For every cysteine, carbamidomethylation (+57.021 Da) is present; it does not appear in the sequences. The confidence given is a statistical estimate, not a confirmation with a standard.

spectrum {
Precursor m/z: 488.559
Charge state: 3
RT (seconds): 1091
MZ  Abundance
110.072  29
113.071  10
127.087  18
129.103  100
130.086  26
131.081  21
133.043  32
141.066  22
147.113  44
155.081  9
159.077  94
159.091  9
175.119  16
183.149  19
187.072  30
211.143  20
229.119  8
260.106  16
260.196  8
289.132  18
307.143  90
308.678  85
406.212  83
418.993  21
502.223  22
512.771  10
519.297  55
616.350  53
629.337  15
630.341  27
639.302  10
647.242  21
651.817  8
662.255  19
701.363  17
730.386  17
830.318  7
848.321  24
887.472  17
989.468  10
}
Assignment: DACKGDSGGPLVCK
Reliability: firm
Not ruled out: none found
PTMs: only the fixed ones
Chemical formula: C58H98N18O22S2
Bonds covered: 9 of 13
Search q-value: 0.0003
Protein: Plasma kallikrein (KLKB1, P03952)
Residues: 572-585
Species: Homo sapiens
Residues the ladder does not order: D1-A2, C3-K4, G5-D6
Annotated peaks: y1 (147.113), y2 (307.143), y3 (406.212), y4 (519.297), y5 (616.350), y5++ (308.678), y7 (730.386), y10 (989.468), y12++ (639.302), b2 (187.072), b6 (647.242), b9 (848.321), y1-H2O (129.103), y1-NH3 (130.086), y2-H2O (289.132), b9-H2O (830.318), a2 (159.077), int GP-CO (127.087), int GP (155.081), int PL-CO (183.149), int PL (211.143), int VC (260.106), immonium C(cam) (133.043)

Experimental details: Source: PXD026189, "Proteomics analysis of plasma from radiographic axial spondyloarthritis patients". The sample under study is from Homo sapiens. Recorded for this sample: material: depleted plasma; treatment: adalimumab; clinical group: axial spondyloarthritis, non-responder. The enzyme used for digestion was trypsin. Instrument for these spectra: Q Exactive HF.